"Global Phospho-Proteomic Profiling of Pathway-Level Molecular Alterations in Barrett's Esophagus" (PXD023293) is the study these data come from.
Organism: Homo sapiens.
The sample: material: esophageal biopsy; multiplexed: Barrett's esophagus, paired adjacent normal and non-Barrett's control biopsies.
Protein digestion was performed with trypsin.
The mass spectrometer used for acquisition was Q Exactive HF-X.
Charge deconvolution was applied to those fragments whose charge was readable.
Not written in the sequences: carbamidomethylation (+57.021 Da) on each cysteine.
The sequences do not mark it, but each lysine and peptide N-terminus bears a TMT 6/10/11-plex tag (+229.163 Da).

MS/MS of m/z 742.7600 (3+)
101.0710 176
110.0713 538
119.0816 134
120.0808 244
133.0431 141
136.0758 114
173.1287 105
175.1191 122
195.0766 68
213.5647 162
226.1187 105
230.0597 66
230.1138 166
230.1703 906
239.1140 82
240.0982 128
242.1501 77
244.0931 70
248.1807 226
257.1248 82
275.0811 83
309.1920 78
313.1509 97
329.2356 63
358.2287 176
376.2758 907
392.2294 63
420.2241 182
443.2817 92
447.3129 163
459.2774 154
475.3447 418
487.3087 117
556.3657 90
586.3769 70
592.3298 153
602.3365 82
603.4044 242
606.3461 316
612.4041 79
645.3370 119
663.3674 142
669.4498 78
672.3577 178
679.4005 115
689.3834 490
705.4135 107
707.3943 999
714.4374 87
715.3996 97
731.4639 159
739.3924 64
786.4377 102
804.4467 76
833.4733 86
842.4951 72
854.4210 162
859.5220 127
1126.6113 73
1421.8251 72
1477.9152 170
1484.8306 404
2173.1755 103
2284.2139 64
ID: QTFTPPPQLQQQQVK, 99%
Modifications: only the fixed ones | Elemental formula: C95[13C]8H166N24[15N]2O28 | Calculated monoisotopic mass: 2225.2574 Da | Mass error: +0.3 ppm | Backbone bonds with an ion: 11 of 14 | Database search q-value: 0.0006 | Protein: Small proline-rich protein 3 (SPRR3, Q9UBC9) | Protein positions: 8-22 | Taxon: Homo sapiens | Residues whose order the peaks leave open: P6-Q8, L9-Q10
Ion assignments:
- 101.07: imm Q
- 120.08: imm F
- 226.12: int PQ
- 230.17: cleaved tag
- 242.15: int QL
- 257.12: int QQ
- 358.23: b1
- 376.28: y1
- 420.22: int PPPQ
- 459.28: b2
- 475.34: y2
- 586.38: y3-NH3
- 603.40: y3
- 606.35: b3
- 679.40: a4
- 689.38: b4-H2O
- 707.39: b4
- 714.44: y4-NH3
- 731.46: y4
- 786.44: b5-H2O
- 804.45: b5
- 842.50: y5-NH3
- 859.52: y5
- 1126.61: b8